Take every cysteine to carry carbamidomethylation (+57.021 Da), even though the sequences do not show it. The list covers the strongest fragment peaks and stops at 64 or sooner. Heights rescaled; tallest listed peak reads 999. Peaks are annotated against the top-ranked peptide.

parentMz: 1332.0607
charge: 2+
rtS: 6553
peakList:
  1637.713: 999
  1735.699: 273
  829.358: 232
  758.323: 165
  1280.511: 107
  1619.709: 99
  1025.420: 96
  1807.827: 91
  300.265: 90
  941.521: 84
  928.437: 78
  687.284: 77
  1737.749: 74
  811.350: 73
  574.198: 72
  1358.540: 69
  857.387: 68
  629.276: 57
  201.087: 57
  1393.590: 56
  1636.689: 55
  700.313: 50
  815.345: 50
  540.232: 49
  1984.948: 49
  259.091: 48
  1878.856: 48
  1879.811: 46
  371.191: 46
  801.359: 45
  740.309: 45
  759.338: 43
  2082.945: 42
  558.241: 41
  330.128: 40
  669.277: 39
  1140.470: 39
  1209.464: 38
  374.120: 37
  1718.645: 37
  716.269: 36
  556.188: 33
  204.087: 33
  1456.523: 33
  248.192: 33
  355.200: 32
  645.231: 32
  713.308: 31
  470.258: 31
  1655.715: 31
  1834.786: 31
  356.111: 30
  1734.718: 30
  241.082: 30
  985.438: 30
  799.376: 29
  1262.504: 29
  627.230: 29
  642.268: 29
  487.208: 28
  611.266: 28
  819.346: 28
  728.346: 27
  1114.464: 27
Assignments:
* 1025.420 = y8
* 1735.699 = y14
* 1834.786 = y15
* 201.087 = b2
* 330.128 = b3
* 574.198 = b5
* 687.284 = b6
* 758.323 = b7
* 829.358 = b8
* 928.437 = b9
* 1209.464 = y10-H3PO4
* 1280.511 = y11-H3PO4
* 1393.590 = y12-H3PO4
* 1637.713 = y14-H3PO4
* 1718.645 = y14-NH3
* 819.346 = y14-H3PO4(2+)
* 1807.827 = y16-H3PO4
* 1878.856 = y17-H3PO4
* 556.188 = b5-H2O
* 669.277 = b6-H2O
* 740.309 = b7-H2O
* 811.350 = b8-H2O
* 1734.718 = b16-H2O
* 801.359 = a8
* 241.082 = EE-H2O internal
* 259.091 = EE internal
* 356.111 = EED-H2O internal
* 371.191 = DLAA internal
* 374.120 = EED internal
Peptide call: AEEEDLAAVPFLAS(+79.97)DNEEEEDEK(+4.03)
Est. probability: 99%
Other possibilities: none in contention
Mods: phosphorylation on S14 and a SILAC label on K23
Matched intensity: 66%
Source protein: E3 ubiquitin-protein ligase HERC2 (HERC2, O95714)
Position in protein: 2915-2937
Organism: Homo sapiens
Measured neutral mass: 2662.107 Da

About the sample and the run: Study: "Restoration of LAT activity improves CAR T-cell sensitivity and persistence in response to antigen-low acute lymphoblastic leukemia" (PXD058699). This one is from Homo sapiens. Experimental condition: strain: Jurkat (CD22BBz CAR clone) co-incubated with NALM6; material: cells; time: 15 min co-incubation; extract: phosphopeptides (TiO2 and Fe-NTA enrichment); fraction: high pH fraction 5. Protein digestion was performed with trypsin. How were the spectra acquired? On Q Exactive HF-X, using HCD.